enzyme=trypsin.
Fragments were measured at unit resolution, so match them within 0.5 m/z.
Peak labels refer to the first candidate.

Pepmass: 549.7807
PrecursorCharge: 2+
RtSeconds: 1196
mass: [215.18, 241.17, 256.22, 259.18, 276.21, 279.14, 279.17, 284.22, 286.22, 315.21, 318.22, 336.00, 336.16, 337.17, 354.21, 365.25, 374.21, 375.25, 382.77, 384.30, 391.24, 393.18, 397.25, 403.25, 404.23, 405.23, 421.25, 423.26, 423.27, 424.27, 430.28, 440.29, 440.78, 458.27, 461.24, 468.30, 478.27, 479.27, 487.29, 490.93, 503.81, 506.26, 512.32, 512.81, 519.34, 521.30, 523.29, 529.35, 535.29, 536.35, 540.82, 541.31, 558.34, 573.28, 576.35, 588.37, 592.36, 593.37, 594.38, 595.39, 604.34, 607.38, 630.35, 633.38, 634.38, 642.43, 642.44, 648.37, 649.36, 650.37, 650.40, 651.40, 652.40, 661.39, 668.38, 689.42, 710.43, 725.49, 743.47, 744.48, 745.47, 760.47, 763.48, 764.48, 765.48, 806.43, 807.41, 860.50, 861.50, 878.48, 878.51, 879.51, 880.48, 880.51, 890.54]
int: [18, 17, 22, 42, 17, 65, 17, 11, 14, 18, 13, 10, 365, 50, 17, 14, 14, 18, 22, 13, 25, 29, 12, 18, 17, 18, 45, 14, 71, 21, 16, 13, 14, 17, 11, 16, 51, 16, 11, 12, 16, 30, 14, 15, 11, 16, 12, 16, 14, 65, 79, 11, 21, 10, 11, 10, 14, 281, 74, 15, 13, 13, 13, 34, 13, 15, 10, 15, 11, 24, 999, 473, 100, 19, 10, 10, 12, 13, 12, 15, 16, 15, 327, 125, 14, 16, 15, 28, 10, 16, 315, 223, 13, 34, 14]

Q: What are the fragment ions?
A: 423.27 y3, 536.35 y4, 593.37 y5, 650.40 y6, 763.48 y7, 878.51 y8, 336.16 b3, 506.26 b5, 259.18 y2-NH3, 633.38 y6-NH3, 860.50 y8-H2O, 421.25 a4, 478.27 a5, 540.82 p-H2O^2, 424.27 y3 isotope, 594.38 y5 isotope, 634.38 y6-NH3 isotope, 651.40 y6 isotope, 764.48 y7 isotope, 879.51 y8 isotope

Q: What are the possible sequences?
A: GYDLGGLFTR
Posterior probability: 0.99

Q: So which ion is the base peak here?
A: Ion: y6. m/z: 650.40. Corresponds to the last 6 residues (GGLFTR), charge 1+.

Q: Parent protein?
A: Uncharacterized vacuolar membrane protein YNL115C (YNL115C, P53925), residues 424 to 433.